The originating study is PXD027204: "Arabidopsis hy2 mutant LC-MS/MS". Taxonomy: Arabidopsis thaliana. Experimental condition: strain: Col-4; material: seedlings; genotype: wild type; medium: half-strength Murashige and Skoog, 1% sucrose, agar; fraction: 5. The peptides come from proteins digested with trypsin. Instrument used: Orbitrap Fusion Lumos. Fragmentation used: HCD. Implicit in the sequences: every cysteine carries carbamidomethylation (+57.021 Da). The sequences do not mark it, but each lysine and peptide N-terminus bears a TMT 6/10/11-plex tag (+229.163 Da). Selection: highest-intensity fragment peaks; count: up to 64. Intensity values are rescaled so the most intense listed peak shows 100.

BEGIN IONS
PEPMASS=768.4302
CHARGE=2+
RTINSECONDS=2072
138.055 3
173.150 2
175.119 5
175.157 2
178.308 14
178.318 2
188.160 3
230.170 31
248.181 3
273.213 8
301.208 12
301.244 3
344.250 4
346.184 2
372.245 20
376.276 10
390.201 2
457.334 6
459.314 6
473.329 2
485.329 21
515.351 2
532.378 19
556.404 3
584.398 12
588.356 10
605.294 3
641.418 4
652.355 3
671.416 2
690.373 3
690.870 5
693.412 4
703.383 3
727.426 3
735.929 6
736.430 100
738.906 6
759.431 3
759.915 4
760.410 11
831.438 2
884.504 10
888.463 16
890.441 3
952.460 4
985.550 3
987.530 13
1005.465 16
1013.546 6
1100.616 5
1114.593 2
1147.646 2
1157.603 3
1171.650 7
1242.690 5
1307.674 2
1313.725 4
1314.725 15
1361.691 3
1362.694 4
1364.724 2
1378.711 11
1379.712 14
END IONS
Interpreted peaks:
- 736.430: prec-CH4SO²⁺
- 230.170: cleaved tag
- 485.329: b3
- 372.245: b2
- 888.463: y6-CH4SO
- 987.530: y7-CH4SO
- 301.208: b1
- 584.398: b4
- 884.504: b7
- 376.276: y1
- 588.356: y3-CH4SO
- 273.213: a1
- 1171.650: y9-CH4SO
- 459.314: y2-CH4SO
- 457.334: a3
- 1013.546: b8
- 1100.616: y8-CH4SO
- 759.915: prec-NH3²⁺
- 641.418: b5
- 952.460: y6
- 344.250: a2
- 985.550: a8
- 759.431: prec-H2O²⁺
- 703.383: y4-CH4SO
- 652.355: y3
- 556.404: a4
- 831.438: y5-CH4SO
Assignment: AAIVGQDEM(ox)K (0.99)
Modifications: oxidation on M9; Formula: C60[13C]8H116N14[15N]2O21S; Monoisotopic mass: 1534.8431 Da; Error: +1.8 ppm; Intensity explained: 63%; Bonds covered: 8 of 9; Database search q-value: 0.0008; Measured neutral mass: 1534.846 Da; Termini: one end was not made by the enzyme; Stretches of unproven order: Q6-D7